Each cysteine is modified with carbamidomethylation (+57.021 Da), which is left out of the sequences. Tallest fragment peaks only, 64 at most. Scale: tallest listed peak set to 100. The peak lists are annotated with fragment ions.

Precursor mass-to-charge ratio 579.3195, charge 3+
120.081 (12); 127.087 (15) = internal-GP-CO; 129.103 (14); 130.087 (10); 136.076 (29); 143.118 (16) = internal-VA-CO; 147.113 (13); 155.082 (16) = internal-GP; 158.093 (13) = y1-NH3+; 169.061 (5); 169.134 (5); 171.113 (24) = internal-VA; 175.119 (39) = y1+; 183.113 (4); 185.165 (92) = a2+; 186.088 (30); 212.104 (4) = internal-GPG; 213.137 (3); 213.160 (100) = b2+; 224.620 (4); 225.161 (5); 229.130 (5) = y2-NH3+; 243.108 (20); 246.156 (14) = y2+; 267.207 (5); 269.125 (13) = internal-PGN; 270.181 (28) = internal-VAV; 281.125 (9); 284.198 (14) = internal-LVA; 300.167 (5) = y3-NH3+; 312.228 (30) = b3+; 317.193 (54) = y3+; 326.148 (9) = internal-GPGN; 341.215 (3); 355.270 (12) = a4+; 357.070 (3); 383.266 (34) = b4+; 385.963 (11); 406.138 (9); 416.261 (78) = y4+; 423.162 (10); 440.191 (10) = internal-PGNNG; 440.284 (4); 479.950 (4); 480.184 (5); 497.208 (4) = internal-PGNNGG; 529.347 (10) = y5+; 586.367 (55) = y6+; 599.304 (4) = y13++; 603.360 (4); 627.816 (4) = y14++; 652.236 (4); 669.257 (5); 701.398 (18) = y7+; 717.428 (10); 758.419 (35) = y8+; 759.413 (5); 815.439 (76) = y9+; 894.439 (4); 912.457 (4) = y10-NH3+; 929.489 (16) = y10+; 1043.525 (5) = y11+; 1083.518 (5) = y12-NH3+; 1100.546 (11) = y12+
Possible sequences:
- VLVAVGPGNNGGDGLVAAR 0.99
Formula: C74H126N24O24
Calculated monoisotopic mass: 1734.9377 Da
Mass error: -0.6 ppm
Share of listed intensity explained: 78%
Bonds covered: 17 of 18
Protein's organism: Sordaria macrospora
Order taken from the database: V1-L2

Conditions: Sample organism: Sordaria macrospora. Recorded for this sample: genotype: wild type; medium: SWG medium. Proteolytic enzyme: trypsin. Setup: Q Exactive HF, HCD.